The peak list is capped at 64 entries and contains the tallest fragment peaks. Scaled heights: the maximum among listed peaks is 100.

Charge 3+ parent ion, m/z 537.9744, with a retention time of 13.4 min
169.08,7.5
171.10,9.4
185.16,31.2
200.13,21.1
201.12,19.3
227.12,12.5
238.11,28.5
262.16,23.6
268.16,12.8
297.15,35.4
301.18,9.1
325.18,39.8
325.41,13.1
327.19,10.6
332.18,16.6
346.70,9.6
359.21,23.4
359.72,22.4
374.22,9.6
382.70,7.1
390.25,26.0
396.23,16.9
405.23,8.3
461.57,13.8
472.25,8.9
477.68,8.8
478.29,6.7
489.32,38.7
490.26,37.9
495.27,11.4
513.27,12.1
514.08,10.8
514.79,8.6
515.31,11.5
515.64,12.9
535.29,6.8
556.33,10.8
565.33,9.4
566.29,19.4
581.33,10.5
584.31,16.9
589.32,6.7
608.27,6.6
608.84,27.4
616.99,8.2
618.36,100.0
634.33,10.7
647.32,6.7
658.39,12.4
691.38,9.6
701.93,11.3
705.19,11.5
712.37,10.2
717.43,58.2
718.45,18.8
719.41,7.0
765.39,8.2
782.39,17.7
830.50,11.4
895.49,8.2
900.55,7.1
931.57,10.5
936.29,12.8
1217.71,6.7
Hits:
#1 APQVSTPTLVEVSRK: 0.99
PTMs: none | Elemental formula: C70H122N20O23 | Calculated monoisotopic mass: 1610.8992 Da | Mass error: +1.4 ppm | Explained intensity: 45% | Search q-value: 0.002 | Order not fixed by the main ion series: A1-Q3, S13-K15
Identified fragments: y3 = 390.25; y4 = 489.32; y5 = 618.36; y6 = 717.43; y6(2+) = 359.21; y7 = 830.50; y8 = 931.57; y10(2+) = 565.33; y11(2+) = 608.84; y12(2+) = 658.39; b3 = 297.15; b4 = 396.23; b6 = 584.31; b8 = 782.39; b9 = 895.49; y10-H2O(2+) = 556.33; b6-H2O = 566.29; b8-NH3 = 765.39; int(EVSR) = 472.25; int(PQVST) = 513.27

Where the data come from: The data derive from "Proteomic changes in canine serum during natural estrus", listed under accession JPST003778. Sample conditions: organism: Canis lupus familiaris; material: serum. The peptides result from digestion with trypsin.